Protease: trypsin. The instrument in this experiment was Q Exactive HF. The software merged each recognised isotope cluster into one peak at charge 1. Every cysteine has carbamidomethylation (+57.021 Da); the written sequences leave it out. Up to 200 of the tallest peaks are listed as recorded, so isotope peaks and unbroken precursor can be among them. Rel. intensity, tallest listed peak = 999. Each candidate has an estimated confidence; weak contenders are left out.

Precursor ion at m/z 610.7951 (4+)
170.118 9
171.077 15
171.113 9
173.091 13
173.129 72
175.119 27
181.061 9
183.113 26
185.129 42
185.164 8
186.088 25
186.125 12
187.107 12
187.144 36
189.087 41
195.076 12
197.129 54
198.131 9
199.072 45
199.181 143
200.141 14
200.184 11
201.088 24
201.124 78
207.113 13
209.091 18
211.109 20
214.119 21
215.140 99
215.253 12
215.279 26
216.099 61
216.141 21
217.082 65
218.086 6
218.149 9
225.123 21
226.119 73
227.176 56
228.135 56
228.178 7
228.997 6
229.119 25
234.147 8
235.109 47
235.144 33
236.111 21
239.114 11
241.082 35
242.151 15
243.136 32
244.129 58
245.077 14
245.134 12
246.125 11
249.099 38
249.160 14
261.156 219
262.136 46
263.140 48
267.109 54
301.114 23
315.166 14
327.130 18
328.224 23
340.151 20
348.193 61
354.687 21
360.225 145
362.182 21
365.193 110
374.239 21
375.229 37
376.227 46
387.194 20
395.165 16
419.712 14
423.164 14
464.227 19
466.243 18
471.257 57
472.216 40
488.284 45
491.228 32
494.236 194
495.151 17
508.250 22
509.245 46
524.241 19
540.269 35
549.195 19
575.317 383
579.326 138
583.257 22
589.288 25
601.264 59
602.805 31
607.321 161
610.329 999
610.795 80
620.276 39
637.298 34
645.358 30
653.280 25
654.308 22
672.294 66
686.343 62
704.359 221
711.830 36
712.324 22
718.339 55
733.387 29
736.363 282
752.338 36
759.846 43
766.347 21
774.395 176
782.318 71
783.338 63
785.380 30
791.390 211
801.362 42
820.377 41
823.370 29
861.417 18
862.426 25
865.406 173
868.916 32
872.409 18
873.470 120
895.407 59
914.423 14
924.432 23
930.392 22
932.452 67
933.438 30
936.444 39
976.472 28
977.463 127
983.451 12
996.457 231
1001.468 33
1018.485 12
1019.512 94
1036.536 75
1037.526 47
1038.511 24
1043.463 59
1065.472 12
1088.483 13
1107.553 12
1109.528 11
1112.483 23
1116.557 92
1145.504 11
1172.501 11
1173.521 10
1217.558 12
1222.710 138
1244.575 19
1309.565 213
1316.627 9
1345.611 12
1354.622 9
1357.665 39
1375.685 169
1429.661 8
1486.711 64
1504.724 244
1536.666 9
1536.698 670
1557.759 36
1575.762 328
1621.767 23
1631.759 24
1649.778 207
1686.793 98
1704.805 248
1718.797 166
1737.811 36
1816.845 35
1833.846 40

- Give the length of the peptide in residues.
  Residue count: 21.

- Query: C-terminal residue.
  K = lysine.

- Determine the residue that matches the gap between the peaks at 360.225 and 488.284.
  Delta = 128.059; match: glutamine (Q) (residue mass 128.059).

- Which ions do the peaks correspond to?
    261.156 y2 +NK
  360.225 y3 +V
  488.284 y4 +Q
  575.317 y5 +S
  704.359 y6 +E
  791.390 y7 +S
  1375.685 y12
  1504.724 y13 +E
  1575.762 y14 +A
  1704.805 y15 +E
  1833.846 y16 +E
  228.135 b2 +VQ
  365.193 b3 +H
  494.236 b4 +E
  607.321 b5 +L
  736.363 b6 +E
  865.406 b7 +E
  936.444 b8 +A
  1536.698 b13
  1649.778 b14 +I
  868.916 b15++ +S
  933.438 b16++ +E
  244.129 y2-NH3
  471.257 y4-NH3
  686.343 y6-H2O
  387.194 y7-H2O++
  1357.665 y12-H2O
  1486.711 y13-H2O
  1557.759 y14-H2O
  1686.793 y15-H2O
  211.109 b2-NH3
  524.241 b9-H2O++
  759.846 b13-H2O++
  1631.759 b14-H2O
  1718.797 b15-H2O
  924.432 b16-H2O++
  200.141 a2
  466.243 a4
  579.326 a5
  610.795 precursor++++
  173.091 int EA-CO
  173.129 int IS-CO
  183.113 int IS-H2O
  186.125 int VN-CO
  189.087 int SE-CO
  199.072 int SE-H2O
  201.088 int EA
  201.124 int IS
  214.119 int VN
  215.140 int EL-CO
  216.099 int SQ
  217.082 int SE
  225.123 int EL-H2O
  229.119 int DI
  239.114 int HE-CO
  243.136 int EL
  249.099 int HE-H2O
  267.109 int HE
  315.166 int SQV
  395.165 int QHE
  472.216 int ERAD
  508.250 int QHEL
  218.086 int SE 13C
  245.134 y2-NH3 13C

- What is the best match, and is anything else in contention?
  1) VQHELEEAEERADISESQVNK (0.99)

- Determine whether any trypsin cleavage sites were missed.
  Uncut after R11; total 1.

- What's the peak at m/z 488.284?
  You are looking at y4 at m/z 488.284, which corresponds to the last 4 residues (QVNK), charge 1+.

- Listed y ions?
  y2, y3, y4, y5, y6, y7, y12, y13, y14, y15 and y16.

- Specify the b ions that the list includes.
  b2, b3, b4, b5, b6, b7, b8, b13, b14, b15 and b16.